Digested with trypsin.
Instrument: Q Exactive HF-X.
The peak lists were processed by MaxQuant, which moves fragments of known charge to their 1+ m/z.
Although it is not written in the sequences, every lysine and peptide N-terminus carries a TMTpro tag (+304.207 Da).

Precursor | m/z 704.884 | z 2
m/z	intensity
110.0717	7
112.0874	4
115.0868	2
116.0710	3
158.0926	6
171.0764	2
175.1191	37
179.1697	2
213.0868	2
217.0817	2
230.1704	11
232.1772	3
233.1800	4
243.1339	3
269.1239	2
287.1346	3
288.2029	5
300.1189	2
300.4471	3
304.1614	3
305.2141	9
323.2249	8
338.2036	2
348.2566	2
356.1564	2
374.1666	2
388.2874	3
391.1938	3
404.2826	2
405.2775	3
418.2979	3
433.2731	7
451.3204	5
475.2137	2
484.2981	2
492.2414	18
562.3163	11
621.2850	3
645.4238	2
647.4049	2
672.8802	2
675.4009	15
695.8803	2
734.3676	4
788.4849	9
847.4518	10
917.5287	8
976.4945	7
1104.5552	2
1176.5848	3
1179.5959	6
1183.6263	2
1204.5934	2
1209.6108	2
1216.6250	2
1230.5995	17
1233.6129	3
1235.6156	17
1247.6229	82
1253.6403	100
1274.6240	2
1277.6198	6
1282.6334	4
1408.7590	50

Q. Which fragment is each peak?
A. 175.1191 y1; 304.1614 y2; 391.1938 y3; 492.2414 y4; 621.2850 y5; 734.3676 y6; 847.4518 y7; 976.4945 y8; 433.2731 b1; 562.3163 b2; 675.4009 b3; 788.4849 b4; 917.5287 b5; 158.0926 y1-NH3; 287.1346 y2-NH3; 374.1666 y3-NH3; 475.2137 y4-NH3; 405.2775 a1; 647.4049 a3; 695.8803 precursor-H2O²⁺; 1408.7590 precursor; 112.0874 R-NH3 immonium; 305.2141 cleaved tag

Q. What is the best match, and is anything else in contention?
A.
1. QELIETSER: 0.99

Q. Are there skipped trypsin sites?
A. Count: 0.

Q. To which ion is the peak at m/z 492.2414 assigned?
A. The peak at m/z 492.2414 is y4: the last 4 residues (TSER), charge 1+.

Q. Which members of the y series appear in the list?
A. y1, y2, y3, y4, y5, y6, y7 and y8.

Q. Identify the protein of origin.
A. Myosin-6 (MYH6, P13533), residues 1706 to 1714 (not unique: other genes encoding it, 1).